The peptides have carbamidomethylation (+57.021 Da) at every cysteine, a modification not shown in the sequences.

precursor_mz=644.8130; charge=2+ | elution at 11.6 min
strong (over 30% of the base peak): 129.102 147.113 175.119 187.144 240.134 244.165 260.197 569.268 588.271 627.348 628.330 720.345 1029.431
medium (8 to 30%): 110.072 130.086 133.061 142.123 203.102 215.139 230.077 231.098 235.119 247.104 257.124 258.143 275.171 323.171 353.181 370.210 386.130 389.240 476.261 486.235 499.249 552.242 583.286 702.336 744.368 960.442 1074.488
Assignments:
147.11: y(1)
260.20: y(2)
744.37: y(6)
960.44: y(8)
1074.49: y(9)
588.27: y(10)++
215.14: b(2)
1029.43: b(9)
129.10: y(1)-H2O
130.09: y(1)-NH3
187.14: a(2)
110.07: immonium H
Sequence: ITNSEHMTDLK, 99%
Molecular formula: C53H89N15O20S; Calculated mass: 1287.6129 Da; Error: -1.1 ppm; Share of listed intensity explained: 35%; Cleavages seen: 6 of 10; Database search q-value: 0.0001

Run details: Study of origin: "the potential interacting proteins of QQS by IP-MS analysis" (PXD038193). The sample comes from Arabidopsis thaliana. Experimental condition: material: anthers; time: flower stage 12-15; genotype: QQS overexpression (35S:QQS-Flag); extract: anti-FLAG immunoprecipitation. Peptides were generated by digestion with trypsin. The spectra come from LTQ, and fragmentation was by HCD.